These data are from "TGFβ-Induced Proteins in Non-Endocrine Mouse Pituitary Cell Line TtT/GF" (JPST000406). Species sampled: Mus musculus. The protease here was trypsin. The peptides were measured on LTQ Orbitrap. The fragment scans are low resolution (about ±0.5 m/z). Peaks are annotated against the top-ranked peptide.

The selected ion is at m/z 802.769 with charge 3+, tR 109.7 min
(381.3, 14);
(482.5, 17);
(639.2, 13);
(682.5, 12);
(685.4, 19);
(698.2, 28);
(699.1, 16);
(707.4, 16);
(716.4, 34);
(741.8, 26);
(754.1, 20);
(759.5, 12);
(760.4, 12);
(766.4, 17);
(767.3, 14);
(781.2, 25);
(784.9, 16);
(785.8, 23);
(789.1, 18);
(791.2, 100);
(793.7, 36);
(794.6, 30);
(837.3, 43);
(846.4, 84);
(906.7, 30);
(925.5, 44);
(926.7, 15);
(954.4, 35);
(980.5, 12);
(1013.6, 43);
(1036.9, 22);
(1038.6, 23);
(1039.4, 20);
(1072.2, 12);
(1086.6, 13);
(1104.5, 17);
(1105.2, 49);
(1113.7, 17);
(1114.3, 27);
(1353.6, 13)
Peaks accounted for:
m/z 381.3: y3+
m/z 482.5: y4+
m/z 682.5: y6+
m/z 925.5: y9+
m/z 1038.6: y10+
m/z 754.1: y14++
m/z 846.4: y16++
m/z 716.4: b6+
m/z 741.8: b13++
m/z 906.7: b17++
m/z 1113.7: b21++
m/z 954.4: b18-H2O++
m/z 1104.5: b21-H2O++
m/z 1013.6: b9+ or b19++
Top hit: QLTEMLPSILNQLGADSLTSLR[Label:13C(6)] [0.90]
Molecular formula: C97[13C]6H178N28O35S | Calculated monoisotopic mass: 2405.2931 Da | Cleavages seen: 9 of 21 | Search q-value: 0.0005 | Species: Mus musculus | Precursor neutral mass: 2405.285 Da | Order not shown by the fragments: Q1-L6, P7-S8, I9-Q12, G14-D16, S20-L21